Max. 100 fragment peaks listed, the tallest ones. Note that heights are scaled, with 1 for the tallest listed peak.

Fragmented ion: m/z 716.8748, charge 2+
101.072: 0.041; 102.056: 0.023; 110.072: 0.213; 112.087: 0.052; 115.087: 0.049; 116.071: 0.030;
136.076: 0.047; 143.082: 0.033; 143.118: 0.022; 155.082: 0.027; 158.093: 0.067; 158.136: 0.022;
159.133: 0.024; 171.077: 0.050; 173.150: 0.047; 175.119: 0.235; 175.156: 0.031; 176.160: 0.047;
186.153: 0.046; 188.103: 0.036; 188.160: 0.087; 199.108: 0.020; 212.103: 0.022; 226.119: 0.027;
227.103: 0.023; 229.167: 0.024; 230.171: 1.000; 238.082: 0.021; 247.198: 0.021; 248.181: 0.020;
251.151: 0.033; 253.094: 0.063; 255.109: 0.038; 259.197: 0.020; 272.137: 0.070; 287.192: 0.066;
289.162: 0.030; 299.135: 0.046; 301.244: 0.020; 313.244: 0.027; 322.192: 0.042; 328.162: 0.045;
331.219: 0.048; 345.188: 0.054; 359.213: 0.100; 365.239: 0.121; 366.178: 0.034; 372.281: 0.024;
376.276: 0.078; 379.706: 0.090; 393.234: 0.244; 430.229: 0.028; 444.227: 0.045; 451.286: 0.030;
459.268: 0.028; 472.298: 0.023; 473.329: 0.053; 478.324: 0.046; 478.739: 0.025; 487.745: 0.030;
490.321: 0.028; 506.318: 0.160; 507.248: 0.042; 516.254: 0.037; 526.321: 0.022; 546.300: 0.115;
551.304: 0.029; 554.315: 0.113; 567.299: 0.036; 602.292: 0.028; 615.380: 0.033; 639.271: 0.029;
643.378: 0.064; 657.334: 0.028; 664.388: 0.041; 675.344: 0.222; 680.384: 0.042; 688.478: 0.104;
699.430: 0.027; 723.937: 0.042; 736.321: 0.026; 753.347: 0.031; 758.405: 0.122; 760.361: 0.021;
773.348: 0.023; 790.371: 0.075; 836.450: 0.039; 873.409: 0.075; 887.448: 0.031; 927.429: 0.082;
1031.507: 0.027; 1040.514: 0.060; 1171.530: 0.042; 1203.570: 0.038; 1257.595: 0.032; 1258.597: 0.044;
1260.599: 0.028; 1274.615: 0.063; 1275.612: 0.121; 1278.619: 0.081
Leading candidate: [TMT6plex]-YLHDESGLNR
Match confidence: firm
Chemical formula: C59[13C]4H98N17[15N]O20; Theoretical neutral mass: 1431.7309 Da; Intensity explained: 54%; Protein's organism: Mus musculus; Residues the ladder does not order: none
Explained peaks: [(175.12, "y1 +R"), (289.16, "y2 +N"), (459.27, "y4 +GL"), (546.30, "y5 +S"), (675.34, "y6 +E"), (790.37, "y7 +D"), (927.43, "y8 +H"), (1040.51, "y9 +L"), (393.23, "b1 +[TMT6plex]-Y"), (506.32, "b2 +L"), (643.38, "b3 +H"), (758.41, "b4 +D"), (887.45, "b5 +E"), (444.23, "b5^2"), (487.75, "b6^2 +S"), (1031.51, "b7 +G"), (516.25, "b7^2"), (158.09, "y1-NH3"), (272.14, "y2-NH3"), (657.33, "y6-H2O"), (773.35, "y7-NH3"), (478.74, "b6-H2O^2"), (507.25, "b7-H2O^2"), (365.24, "a1"), (478.32, "a2"), (615.38, "a3"), (366.18, "int LHD"), (102.06, "immonium E"), (110.07, "immonium H"), (112.09, "immonium R-NH3"), (136.08, "immonium Y"), (230.17, "cleaved tag")]

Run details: Sample origin: Mus musculus. Protein cleavage by trypsin. Source instrument: Q Exactive HF.